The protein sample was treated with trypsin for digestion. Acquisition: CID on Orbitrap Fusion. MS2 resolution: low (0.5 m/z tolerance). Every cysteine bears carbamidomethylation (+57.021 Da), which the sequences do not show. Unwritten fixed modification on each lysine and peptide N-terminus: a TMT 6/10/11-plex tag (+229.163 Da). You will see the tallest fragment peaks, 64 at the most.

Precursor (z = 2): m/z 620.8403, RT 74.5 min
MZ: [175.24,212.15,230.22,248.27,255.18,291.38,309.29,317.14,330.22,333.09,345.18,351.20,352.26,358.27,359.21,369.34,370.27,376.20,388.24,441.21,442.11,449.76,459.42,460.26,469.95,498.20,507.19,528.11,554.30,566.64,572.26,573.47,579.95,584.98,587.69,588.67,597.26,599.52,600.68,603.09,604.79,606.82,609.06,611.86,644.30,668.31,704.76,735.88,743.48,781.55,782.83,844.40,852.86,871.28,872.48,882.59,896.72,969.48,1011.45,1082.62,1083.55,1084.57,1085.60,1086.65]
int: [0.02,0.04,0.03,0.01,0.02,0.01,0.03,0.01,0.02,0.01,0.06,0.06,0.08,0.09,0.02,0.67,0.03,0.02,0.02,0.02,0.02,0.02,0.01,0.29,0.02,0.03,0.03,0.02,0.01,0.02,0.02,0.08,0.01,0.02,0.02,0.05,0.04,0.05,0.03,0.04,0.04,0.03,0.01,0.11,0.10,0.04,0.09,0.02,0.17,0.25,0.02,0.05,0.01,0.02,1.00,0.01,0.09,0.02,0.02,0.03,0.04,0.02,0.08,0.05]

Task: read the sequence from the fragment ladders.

Neutral precursor mass: 1239.666 Da, from m/z 620.8403 at charge 2+.

y ions: C-terminus first, starting mass water plus a proton (19.018):
y1 175.24: +156.22 = R
y3 369.34: +194.10 = a gap consistent with G + H, or P + P
y4 498.20: +128.86 = E
y5 597.26: +99.06 = V
y6 668.31: +71.05 = A
y7 781.55: +113.24 = L/I
y8 896.72: +115.17 = D
Subtracting the last y ion from MH+: 343.95 = D with the terminal +229.16

Series: b; read from: N-terminus; start: a proton (1.007):
b1 345.18: +344.17 = D with the terminal +229.16
b2 460.26: +115.08 = D
b3 573.47: +113.21 = L/I
b4 644.30: +70.83 = A
b5 743.48: +99.18 = V
b6 872.48: +129.00 = E
b7 969.48: +97.00 = P
The whole peptide (MH+ - H2O) lies 253.18 above the last b ion, matching a gap consistent with P + R

b 969.48 plus y 175.24 differs from the neutral mass plus two protons by 96.96 = P

This spectrum was matched to DDLAVEPPR, which has a computed mass of 1239.666 Da. These steps cannot tell L from I.

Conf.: 0.99
Peak annotations: 175.24 y1 | 369.34 y3 | 498.20 y4 | 597.26 y5 | 668.31 y6 | 781.55 y7 | 896.72 y8 | 345.18 b1 | 460.26 b2 | 573.47 b3 | 644.30 b4 | 743.48 b5 | 872.48 b6 | 969.48 b7 | 351.20 y3-H2O | 352.26 y3-NH3 | 442.11 b2-H2O | 844.40 a6 | 611.86 precursor-H2O^2+ | 370.27 y3 13C